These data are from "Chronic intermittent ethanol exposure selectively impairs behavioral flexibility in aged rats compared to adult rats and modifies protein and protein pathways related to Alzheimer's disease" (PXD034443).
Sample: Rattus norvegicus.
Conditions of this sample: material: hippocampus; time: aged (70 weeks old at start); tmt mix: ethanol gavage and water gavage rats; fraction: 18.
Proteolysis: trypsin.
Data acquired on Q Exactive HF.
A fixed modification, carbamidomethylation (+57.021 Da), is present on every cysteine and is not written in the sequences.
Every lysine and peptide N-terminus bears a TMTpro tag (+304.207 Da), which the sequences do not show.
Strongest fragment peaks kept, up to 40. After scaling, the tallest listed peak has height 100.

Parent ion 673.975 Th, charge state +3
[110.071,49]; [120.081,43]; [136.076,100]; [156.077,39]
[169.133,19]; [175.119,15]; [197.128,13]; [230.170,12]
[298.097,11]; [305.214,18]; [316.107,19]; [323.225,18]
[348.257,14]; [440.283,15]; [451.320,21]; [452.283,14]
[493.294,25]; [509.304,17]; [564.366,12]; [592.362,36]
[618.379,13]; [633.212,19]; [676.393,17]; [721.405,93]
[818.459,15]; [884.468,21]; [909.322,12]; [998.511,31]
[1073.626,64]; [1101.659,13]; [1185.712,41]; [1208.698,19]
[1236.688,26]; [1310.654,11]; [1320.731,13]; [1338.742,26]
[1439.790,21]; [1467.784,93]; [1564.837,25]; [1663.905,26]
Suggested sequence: STVEYNIFEGMECH - 99%
Mods: only the fixed ones
Elemental formula: C81[13C]7H131N19[15N]2O29S2
Intensity explained: 48%
Bonds covered: 9 of 13
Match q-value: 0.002
Marked peaks: 136.076 Imm-Y | 721.405 b4 | 110.071 Imm-H | 120.081 Imm-F | 156.077 y1 | 592.362 b3 | 998.511 b6 | 493.294 b2 | 884.468 b5 | 316.107 y2 | 633.212 y5 | 305.214 intact tag | 909.322 y7 | 564.366 a3 | 298.097 y2-H2O